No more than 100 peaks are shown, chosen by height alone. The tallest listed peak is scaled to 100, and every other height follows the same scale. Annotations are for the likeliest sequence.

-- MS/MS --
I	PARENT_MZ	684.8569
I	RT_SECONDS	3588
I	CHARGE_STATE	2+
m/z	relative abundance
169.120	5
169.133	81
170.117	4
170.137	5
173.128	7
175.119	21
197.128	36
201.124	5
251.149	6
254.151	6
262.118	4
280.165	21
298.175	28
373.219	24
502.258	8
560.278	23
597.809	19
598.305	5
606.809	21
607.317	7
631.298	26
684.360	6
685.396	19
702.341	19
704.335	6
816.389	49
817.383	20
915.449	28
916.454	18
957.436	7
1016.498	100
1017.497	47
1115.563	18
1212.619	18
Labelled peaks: y9 (1016.498), int. VP-28 (169.133), y7 (816.389), y9 M+1 (1017.497), int. VP (197.128), int. PVT (298.175), y8 (915.449), y5 (631.298), y3 (373.219), y1 (175.119), int. PVT-18 (280.165), y11(2+) (606.809), y6 (702.341), y11-18(2+) (597.809), y8 M+1 (916.454), y11 (1212.619), y10 (1115.563), y4 (502.258), int. VT-28 (173.128), b3 (254.151), y11-18(2+) M+1 (598.305), int. VP-28 M+1 (170.137), int. VT (201.124)
Proposed peptide: GVPVTVNAEEPTR, 99%
Modified residues: none
Formula: C58H97N17O21
Calculated monoisotopic mass: 1367.7045 Da
Mass error: -3.8 ppm
Share of listed intensity explained: 85%
Cleavages seen: 10 of 12
From protein: Amidohydrolase family protein (SPO2810, Q5LPN8)
Taxon: Ruegeria pomeroyi
Residues whose order the peaks leave open: G1-V2, P11-T12

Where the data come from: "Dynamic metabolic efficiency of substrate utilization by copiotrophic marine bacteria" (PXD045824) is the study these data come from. The study covers Alteromonas macleodii and Ruegeria pomeroyi DSS-3. Recorded for this sample: strain: DSS-3; material: cells; medium: acetate. Protease used: trypsin. Spectra from Orbitrap Fusion.